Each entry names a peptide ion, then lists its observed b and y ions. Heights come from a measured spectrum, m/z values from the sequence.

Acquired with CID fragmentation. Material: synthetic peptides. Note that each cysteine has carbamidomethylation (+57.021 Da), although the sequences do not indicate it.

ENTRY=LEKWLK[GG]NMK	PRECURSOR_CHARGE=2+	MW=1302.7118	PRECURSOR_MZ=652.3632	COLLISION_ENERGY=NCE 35
243.134[50] <b(2)>
278.153[30] <y(2)>
279.158[10] <b(4)^2+>
371.229[30] <b(3)>
374.213[10] <y(5)^2+>
392.196[90] <y(3)>
513.790[30] <b(7)^2+>
531.300[999] <y(7)^2+>
557.308[190] <b(4)>
579.310[100] <b(8)^2+>
595.821[410] <y(8)^2+>
634.334[769] <y(4)>
670.392[140] <b(5)>
747.418[350] <y(5)>
912.530[110] <b(6)>
933.497[559] <y(6)>
1026.573[40] <b(7)>
1061.592[100] <y(7)>
1157.614[90] <b(8)>
1190.635[10] <y(8)>

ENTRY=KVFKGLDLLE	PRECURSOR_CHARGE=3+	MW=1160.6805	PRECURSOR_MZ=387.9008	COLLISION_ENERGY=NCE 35
148.060[140] <y(1)>
375.239[30] <b(3)>
451.279[110] <b(8)^2+>
507.821[999] <b(9)^2+>
787.456[20] <y(7)>

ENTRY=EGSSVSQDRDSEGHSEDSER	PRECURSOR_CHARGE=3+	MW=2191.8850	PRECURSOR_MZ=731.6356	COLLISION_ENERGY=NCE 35
253.614[10] <y(4)^2+>
274.103[30] <b(3)>
361.135[30] <b(4)>
361.651[20] <y(6)^2+>
391.194[450] <y(3)>
430.181[80] <y(7)^2+>
458.691[280] <y(8)^2+>
506.221[120] <y(4)>
523.213[10] <y(9)^2+>
531.228[40] <b(10)^2+>
547.236[10] <b(6)>
566.729[729] <y(10)^2+>
574.744[30] <b(11)^2+>
624.242[40] <y(11)^2+>
635.263[280] <y(5)>
639.266[40] <b(12)^2+>
675.294[30] <b(7)>
702.293[300] <y(12)^2+>
722.295[999] <y(6)>
759.806[140] <y(13)^2+>
779.822[50] <b(15)^2+>
790.321[40] <b(8)>
844.343[20] <b(16)^2+>
859.354[80] <y(7)>
867.352[689] <y(15)^2+>
901.857[340] <b(17)^2+>
916.375[240] <y(8)>
916.886[120] <y(16)^2+>
945.373[20] <b(18)^2+>
946.422[120] <b(9)>
960.402[130] <y(17)^2+>
1003.918[200] <y(18)^2+>
1009.894[320] <b(19)^2+>
1032.428[10] <y(19)^2+>
1045.418[120] <y(9)>
1061.449[230] <b(10)>
1132.450[50] <y(10)>
1247.477[30] <y(11)>
1277.524[130] <b(12)>
1334.546[60] <b(13)>

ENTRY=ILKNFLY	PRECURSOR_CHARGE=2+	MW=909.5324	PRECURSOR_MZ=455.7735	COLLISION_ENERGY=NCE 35
182.081[519] <y(1)>
227.175[270] <b(2)>
295.165[60] <y(2)>
342.689[60] <y(5)^2+>
355.270[10] <b(3)>
365.237[220] <b(6)^2+>
399.231[20] <y(6)^2+>
442.234[30] <y(3)>
469.313[10] <b(4)>
556.277[10] <y(4)>
616.382[100] <b(5)>
684.372[959] <y(5)>
729.466[999] <b(6)>
797.456[150] <y(6)>